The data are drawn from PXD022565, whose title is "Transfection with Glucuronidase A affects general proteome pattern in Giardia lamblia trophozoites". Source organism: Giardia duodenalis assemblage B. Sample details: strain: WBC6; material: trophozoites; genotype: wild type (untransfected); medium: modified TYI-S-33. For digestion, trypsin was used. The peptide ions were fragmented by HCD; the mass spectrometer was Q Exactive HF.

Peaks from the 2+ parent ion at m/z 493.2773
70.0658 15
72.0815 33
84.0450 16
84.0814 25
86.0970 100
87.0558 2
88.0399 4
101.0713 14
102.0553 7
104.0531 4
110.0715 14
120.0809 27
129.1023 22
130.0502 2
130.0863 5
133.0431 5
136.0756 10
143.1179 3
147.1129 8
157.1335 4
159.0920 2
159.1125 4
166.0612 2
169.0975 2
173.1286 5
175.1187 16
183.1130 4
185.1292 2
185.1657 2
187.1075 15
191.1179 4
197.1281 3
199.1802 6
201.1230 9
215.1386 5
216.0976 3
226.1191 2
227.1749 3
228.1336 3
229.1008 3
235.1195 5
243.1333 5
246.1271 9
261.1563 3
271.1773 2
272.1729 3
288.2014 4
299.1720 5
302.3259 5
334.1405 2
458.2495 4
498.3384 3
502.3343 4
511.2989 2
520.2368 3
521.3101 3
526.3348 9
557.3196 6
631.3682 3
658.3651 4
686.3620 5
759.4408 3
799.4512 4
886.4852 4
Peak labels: 175.12 y1, 272.17 y2, 458.25 y3, 557.32 y4, 686.36 y5, 799.45 y6, 886.49 y7, 187.11 b2, 169.10 b2-H2O, 159.11 a2, 173.13 int SL-CO, 183.11 int SL-H2O, 201.12 int SL, 215.14 int LE-CO, 243.13 int LE, 70.07 imm P, 72.08 imm V, 84.05 imm E-H2O, 86.10 imm L/I, 102.06 imm E, 159.09 imm W
Top hit: VSLEVWPR [0.99]
PTMs: none
Theoretical neutral mass: 984.5393 Da
Precursor error: +0.8 ppm
Intensity explained: 51%
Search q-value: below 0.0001